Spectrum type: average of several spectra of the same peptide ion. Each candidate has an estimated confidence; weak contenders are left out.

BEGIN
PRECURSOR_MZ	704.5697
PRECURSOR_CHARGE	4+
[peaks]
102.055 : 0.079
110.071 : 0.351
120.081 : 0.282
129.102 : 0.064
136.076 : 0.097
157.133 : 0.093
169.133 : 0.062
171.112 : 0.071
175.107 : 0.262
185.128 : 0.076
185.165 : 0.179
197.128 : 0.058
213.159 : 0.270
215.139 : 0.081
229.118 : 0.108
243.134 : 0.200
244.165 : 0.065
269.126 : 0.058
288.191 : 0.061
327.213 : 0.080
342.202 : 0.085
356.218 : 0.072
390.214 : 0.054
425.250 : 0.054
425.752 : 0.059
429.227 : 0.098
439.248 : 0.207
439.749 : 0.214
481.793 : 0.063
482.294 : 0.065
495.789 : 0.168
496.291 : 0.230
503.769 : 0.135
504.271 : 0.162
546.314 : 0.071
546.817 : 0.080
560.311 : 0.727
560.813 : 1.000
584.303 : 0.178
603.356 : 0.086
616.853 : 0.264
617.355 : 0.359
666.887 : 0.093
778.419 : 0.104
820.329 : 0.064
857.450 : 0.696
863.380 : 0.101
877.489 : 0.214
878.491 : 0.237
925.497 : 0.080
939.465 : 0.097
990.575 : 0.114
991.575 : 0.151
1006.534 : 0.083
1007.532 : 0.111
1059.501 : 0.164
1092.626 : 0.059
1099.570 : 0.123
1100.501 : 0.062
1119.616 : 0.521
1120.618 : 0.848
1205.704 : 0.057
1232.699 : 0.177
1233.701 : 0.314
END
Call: DSFFHADMHPGNIFVSYEHPENPK 0.60
Marked peaks: Imm-E at 102.055; Imm-H at 110.071; Imm-F at 120.081; y1-H2O at 129.102; Imm-Y at 136.076; y2 at 244.165; y5 at 584.303; b7 at 820.329; y9 at 1100.501

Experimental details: The sample was obtained from Escherichia coli. Tandem mass spectra were obtained by HCD.